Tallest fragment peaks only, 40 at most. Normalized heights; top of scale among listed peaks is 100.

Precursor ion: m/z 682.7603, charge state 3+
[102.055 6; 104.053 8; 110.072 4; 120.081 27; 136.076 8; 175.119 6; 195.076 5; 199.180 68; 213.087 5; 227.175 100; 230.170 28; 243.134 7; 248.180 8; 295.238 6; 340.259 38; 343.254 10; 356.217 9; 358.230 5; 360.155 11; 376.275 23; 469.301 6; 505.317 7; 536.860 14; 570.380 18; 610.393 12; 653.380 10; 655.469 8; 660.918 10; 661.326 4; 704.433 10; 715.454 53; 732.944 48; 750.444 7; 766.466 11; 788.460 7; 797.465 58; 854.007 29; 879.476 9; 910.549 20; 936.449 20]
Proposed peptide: LLLIEGSTFK(+229.16)PLEK(+229.16)
Reliability: almost certain
Also possible: none in contention
Mods: a TMT 6/10/11-plex tag on K10 and a TMT 6/10/11-plex tag on K14
Chemical formula: C91[13C]8H166N18[15N]2O25
Calculated monoisotopic mass: 2045.2542 Da
Backbone bonds with an ion: 11 of 13
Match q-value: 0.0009
Fragment assignments: 227.18 = b2, 199.18 = a2, 797.47 = y10²⁺, 715.45 = y4, 732.94 = y9²⁺, 340.26 = b3, 854.01 = y11²⁺, 230.17 = cleaved tag, 120.08 = imm. F, 376.28 = y1, 910.55 = y12²⁺, 536.86 = y5²⁺, 610.39 = y6²⁺, 660.92 = y7²⁺, 704.43 = y8²⁺, 356.22 = internal-LIE, 788.46 = y10-H2O²⁺, 243.13 = internal-IE, 505.32 = y2, 102.06 = imm. E, 469.30 = internal-LLIE, 358.23 = y4²⁺

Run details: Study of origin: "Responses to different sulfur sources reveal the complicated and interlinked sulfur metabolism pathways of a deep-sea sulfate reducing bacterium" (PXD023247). organism=Oceanidesulfovibrio marinus. Cleaved with trypsin. Fragment spectra were generated by HCD and measured on Q Exactive Plus.